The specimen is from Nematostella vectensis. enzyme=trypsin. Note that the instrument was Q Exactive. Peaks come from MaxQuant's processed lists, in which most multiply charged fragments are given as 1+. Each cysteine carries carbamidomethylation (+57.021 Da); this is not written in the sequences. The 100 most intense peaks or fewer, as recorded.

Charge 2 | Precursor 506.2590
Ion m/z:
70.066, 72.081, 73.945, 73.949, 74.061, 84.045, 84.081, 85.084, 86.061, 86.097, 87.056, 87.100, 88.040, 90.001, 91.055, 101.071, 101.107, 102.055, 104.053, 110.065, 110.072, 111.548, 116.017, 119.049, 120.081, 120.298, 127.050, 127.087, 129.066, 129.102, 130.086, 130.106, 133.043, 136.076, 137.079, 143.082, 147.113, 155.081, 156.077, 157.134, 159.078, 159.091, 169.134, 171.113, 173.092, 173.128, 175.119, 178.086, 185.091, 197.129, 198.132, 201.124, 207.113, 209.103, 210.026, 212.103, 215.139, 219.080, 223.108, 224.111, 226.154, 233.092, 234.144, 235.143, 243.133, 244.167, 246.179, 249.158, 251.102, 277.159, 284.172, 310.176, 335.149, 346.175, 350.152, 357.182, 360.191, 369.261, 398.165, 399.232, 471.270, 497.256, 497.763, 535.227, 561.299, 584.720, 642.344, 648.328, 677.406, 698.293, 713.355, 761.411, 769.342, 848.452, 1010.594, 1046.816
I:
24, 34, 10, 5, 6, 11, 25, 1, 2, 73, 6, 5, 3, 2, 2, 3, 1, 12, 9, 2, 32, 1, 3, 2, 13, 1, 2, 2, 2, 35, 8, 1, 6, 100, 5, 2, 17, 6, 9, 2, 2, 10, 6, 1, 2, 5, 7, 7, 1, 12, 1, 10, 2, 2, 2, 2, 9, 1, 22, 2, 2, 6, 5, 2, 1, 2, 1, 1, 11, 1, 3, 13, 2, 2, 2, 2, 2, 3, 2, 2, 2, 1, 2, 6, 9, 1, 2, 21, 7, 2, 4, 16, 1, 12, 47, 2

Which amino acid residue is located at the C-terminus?
Lysine, K.

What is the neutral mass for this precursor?
The calculation (m/z − 1.00728) × 2 returns 1010.503 Da.

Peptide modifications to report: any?
No, none.

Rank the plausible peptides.
YSLSGNGVSK
How sure: very high, 99%

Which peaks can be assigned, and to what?
imm V = 72.081, imm K-NH3 = 84.081, imm K-NH3 iso1 = 85.084, imm L/I = 86.097, imm N = 87.056, imm L/I iso1 = 87.100, imm K = 101.107, y1-H2O = 129.102, y1-NH3 = 130.086, y1-H2O iso1 = 130.106, imm Y = 136.076, imm Y iso1 = 137.079, y1 = 147.113, internal-SL-CO = 173.128, internal-SL = 201.124, a2 = 223.108, a2 iso1 = 224.111, b2-H2O = 233.092, y2 = 234.144, b2 = 251.102, b3-H2O = 346.175, prec-H2O++ = 497.256, y6 = 561.299, y7 = 648.328, y8 = 761.411, y9 = 848.452

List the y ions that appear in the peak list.
y1, y2, y6, y7, y8 and y9.

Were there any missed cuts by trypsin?
None were missed.

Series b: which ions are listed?
b2.